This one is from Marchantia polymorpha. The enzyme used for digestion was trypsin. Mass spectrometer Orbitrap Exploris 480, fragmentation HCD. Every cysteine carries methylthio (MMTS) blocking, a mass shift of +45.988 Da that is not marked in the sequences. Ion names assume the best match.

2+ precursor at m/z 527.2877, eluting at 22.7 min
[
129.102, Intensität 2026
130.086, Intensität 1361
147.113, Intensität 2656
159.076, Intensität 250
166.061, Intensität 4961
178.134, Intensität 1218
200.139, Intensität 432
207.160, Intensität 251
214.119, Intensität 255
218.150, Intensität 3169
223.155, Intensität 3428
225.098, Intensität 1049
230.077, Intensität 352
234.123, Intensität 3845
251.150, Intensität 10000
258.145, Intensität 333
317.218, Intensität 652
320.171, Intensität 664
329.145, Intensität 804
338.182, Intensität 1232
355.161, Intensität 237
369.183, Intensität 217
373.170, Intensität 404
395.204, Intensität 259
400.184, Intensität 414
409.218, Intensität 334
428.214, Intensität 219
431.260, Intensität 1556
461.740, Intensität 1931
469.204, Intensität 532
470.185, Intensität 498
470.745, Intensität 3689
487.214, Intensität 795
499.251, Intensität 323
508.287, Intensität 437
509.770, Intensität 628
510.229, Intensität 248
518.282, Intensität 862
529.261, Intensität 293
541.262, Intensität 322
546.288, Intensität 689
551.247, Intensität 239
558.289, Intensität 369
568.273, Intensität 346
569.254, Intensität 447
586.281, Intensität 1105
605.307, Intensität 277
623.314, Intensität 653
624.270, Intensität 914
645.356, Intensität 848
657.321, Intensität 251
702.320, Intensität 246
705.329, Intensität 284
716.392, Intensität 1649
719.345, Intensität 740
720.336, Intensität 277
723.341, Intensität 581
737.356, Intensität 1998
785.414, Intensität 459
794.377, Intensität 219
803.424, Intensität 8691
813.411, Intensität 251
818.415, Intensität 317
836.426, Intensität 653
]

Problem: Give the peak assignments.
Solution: 147.113 is y1; 218.150 is y2; 317.218 is y3; 431.260 is y4; 546.288 is y5; 645.356 is y6; 716.392 is y7; 803.424 is y8; 470.745 is y9^2+; 251.150 is b2; 338.182 is b3; 409.218 is b4; 508.287 is b5; 623.314 is b6; 737.356 is b7; 369.183 is b7^2+; 836.426 is b8; 129.102 is y1-18; 130.086 is y1-17; 200.139 is y2-18; 529.261 is y5-17; 785.414 is y8-18; 461.740 is y9-18^2+; 320.171 is b3-18; 605.307 is b6-18; 719.345 is b7-18; 720.336 is b7-17; 818.415 is b8-18; 223.155 is a2; 518.282 is prec-18^2+; 159.076 is internal SA; 214.119 is internal NV; 225.098 is internal HS; 230.077 is internal DN; 258.145 is internal SAV; 329.145 is internal VDN; 373.170 is internal SAVD; 395.204 is internal HSAV; 400.184 is internal AVDN; 428.214 is internal VDNV

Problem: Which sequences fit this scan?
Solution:
  LHSAVDNVAK (confidence 99%)

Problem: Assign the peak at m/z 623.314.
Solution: It is b6 at m/z 623.314: the first 6 residues (LHSAVD), charge 1+.

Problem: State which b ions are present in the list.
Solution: b2, b3, b4, b5, b6, b7 and b8.

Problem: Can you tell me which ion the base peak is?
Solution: The peak at m/z 251.150 is the ion b2, which here means the first 2 residues (LH), charge 1+.

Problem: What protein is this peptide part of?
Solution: Uncharacterized protein (AXG93_4486s1110, A0A176W938), residues 163 to 172; number of other genes with the same peptide: 1.